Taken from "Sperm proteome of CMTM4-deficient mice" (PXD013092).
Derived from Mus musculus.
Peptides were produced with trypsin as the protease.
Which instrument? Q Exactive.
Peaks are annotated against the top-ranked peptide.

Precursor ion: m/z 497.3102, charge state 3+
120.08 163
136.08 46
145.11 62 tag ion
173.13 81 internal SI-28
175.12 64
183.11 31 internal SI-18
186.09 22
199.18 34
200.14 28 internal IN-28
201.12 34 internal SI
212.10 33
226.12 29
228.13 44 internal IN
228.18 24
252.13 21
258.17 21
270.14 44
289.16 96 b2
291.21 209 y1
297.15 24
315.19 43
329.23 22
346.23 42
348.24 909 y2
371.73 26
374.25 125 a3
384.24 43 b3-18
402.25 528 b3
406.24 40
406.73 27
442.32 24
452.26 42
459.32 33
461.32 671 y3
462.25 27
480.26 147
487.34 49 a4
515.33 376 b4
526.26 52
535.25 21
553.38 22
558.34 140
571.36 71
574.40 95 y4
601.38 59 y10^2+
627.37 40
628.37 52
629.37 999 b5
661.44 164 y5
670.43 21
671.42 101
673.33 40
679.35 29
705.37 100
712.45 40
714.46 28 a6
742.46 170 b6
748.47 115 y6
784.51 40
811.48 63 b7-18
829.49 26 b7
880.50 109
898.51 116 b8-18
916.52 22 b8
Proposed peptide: [iTRAQ4plex]-GSIINISSIIGK[iTRAQ4plex]
Posterior probability: 0.99
Modified residues: an iTRAQ 4-plex tag on the N-terminus and an iTRAQ 4-plex tag on K12
Elemental formula: C61[13C]6H120N16[15N]2O19
Calculated mass: 1488.9119 Da
Share of listed intensity explained: 73%
Backbone bonds with an ion: 10 of 11
Protein: (3R)-3-hydroxyacyl-CoA dehydrogenase (Hsd17b8, P50171)
Protein positions: 147-158
Species: Mus musculus
Observed mass: 1488.909 Da
Order not shown by the fragments: G1-S2